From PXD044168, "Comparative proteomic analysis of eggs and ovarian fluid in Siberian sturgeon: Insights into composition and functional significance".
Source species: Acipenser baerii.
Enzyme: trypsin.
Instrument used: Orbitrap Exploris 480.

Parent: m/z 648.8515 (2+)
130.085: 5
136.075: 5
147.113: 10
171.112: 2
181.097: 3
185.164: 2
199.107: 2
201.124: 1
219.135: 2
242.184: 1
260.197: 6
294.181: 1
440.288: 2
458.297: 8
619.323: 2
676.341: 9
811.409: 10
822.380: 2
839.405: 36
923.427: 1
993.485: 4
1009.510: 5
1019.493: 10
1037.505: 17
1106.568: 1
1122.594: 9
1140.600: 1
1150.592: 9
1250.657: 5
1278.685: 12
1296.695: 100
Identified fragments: y1 +K 147.113, y2 +L 260.197, y4 +PT 458.297, y10 1140.600, b5 619.323, b6 +G 676.341, b7 +Y 839.405, b9 +PT 1037.505, b10 +L 1150.592, y1-NH3 130.085, y2-H2O 242.184, y4-H2O 440.288, y10-H2O 1122.594, b7-NH3 822.380, b9-H2O 1019.493, a7 811.409, a9 1009.510, precursor 1296.695, internal PT-CO 171.112, internal PT-H2O 181.097, internal PT 199.107, imm(Y) 136.075
Top candidate: RFEVSGYPTLK - almost certain
Modified residues: none; Monoisotopic mass: 1295.6874 Da; Mass error: +0.8 ppm; Matched intensity: 90%; Observed mass: 1295.688 Da